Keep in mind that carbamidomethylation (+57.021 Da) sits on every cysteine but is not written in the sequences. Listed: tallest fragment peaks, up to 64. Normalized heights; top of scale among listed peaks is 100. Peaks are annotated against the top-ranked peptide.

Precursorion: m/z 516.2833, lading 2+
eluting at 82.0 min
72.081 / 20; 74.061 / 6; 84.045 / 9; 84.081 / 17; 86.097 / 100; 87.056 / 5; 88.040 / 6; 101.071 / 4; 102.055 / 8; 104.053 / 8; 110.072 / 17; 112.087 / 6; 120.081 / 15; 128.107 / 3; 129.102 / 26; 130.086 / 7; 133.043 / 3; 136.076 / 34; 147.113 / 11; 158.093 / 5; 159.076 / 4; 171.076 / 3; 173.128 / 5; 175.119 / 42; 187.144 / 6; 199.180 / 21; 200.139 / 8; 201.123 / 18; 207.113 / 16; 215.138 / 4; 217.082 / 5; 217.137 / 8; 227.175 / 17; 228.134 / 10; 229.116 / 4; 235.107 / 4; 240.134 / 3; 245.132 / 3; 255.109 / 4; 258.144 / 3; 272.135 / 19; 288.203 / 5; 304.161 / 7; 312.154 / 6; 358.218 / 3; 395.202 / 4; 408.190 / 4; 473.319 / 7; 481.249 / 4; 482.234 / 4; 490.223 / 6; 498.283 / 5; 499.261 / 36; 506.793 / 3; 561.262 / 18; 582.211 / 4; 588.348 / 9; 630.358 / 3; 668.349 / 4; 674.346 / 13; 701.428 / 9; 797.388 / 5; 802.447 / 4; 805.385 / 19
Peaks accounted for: 175.119 y1 +R; 304.161 y2 +E; 490.223 y4 +GE; 561.262 y5 +A; 674.346 y6 +I; 805.385 y7 +M; 227.175 b2 +LL; 358.218 b3 +M; 158.093 y1-NH3; 199.180 a2; 84.045 Imm-E-H2O; 86.097 Imm-L/I; 102.055 Imm-E; 104.053 Imm-M; 112.087 Imm-R-NH3
Proposed sequence: LLMIAGEER (prob. 99%)
Elemental formula: C44H78N12O14S
Precursor error: +3.8 ppm
Bonds covered: 6 of 8
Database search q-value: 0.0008
Species: Mus musculus
Precursor neutral mass: 1030.552 Da
Order not shown by the fragments: G6-E7

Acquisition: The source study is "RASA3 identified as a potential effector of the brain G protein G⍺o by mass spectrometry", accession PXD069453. The specimen is from Mus musculus. Sample details: material: whole brain lysate immunoprecipitate; treatment: anti-Gαo IP, GDP; dose: 100 µM nucleotide; extract: gel plug in-gel tryptic digest. The digesting enzyme was trypsin. Instrument and fragmentation method: Q Exactive Plus, HCD.